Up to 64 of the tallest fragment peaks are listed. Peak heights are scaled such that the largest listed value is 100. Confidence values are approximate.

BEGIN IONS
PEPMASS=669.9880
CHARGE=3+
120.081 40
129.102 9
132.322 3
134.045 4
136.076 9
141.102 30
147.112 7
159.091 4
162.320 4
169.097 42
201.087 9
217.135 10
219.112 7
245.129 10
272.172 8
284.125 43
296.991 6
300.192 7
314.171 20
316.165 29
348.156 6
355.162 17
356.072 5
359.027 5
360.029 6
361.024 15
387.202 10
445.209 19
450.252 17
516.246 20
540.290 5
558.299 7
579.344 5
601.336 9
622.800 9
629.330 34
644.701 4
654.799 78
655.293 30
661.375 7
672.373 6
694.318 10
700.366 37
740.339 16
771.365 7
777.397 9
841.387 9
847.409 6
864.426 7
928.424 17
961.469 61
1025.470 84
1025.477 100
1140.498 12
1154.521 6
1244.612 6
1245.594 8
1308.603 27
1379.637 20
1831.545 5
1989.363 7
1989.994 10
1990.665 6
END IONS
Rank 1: APFAELAPADPSFEDM(+15.99)RK
P(correct): 0.99
Could also be: none
Modified residues: oxidation on M16 | Chemical formula: C89H134N22O29S | Backbone bonds with an ion: 13 of 17 | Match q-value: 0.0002 | Precursor neutral mass: 2006.942 Da | Order not shown by the fragments: A1-P2, P8-A9, E14-D15, M16-R17
Explained peaks: F immonium 120.08, y1-H2O 129.10, a2 141.10, y1 147.11, b2 169.10, int. AE 201.09, int. PF-CO 217.14, int. FA 219.11, int. PF 245.13, int. PAD 284.13, int. AEL 314.17, b3 316.17, int. FAE 348.16, int. APAD 355.16, b4 387.20, int. PFAE 445.21, y3 450.25, b5 516.25, a6 601.34, y11-CH4SO++ 622.80, b6 629.33, y11++ 654.80, a7 672.37, y5 694.32, b7 700.37, y6 841.39, y7-CH4SO 864.43, y7 928.42, y8-CH4SO 961.47, y8 1025.47, y9 1140.50, y11 1308.60, y12 1379.64

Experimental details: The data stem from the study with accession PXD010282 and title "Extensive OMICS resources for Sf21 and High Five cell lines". Species listed for the study: Spodoptera frugiperda and Trichoplusia ni. Recorded for this sample: strain: High Five; material: cells; extract: tryptic peptides, high pH reversed-phase prefractionated; method: MaxQuant Andromeda peak list, HCD FTMS. Enzyme used for proteolysis: trypsin. Note that fragments of known charge are reported as if singly charged.